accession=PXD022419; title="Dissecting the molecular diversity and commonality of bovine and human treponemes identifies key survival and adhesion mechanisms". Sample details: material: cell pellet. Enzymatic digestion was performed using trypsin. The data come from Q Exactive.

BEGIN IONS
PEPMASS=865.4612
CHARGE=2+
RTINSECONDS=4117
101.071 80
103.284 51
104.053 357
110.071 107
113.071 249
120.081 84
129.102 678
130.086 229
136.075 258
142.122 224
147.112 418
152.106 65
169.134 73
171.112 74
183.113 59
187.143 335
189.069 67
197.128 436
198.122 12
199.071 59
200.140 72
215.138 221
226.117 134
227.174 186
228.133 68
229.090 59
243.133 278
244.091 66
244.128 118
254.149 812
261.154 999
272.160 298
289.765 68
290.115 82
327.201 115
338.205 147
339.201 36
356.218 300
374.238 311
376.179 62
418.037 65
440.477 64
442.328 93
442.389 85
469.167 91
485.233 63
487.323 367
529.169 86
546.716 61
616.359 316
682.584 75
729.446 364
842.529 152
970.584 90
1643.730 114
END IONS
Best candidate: LTGMNNEQLLELLNK [99%]
Modified residues: none; Theoretical neutral mass: 1728.9080 Da; Intensity explained: 76%; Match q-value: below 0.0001; Observed mass: 1728.908 Da
Marked peaks: {"immonium Q": 101.071, "immonium M": 104.053, "y1-H2O": 129.102, "y1-NH3": 130.086, "y1": 147.112, "a2": 187.143, "internal-GM": 189.069, "b2-H2O": 197.128, "internal-LN-CO": 200.140, "b2": 215.138, "internal-LL": 227.174, "internal-LN": 228.133, "internal-NN": 229.090, "internal-LE": 243.133, "internal-NE": 244.091, "y2-NH3": 244.128, "b3-H2O": 254.149, "y2": 261.154, "b3": 272.160, "internal-TGM": 290.115, "internal-LLE-H2O": 338.205, "internal-LLE": 356.218, "y3": 374.238, "internal-NEQL": 485.233, "y4": 487.323, "y5": 616.359, "y6": 729.446, "y7": 842.529, "y8": 970.584}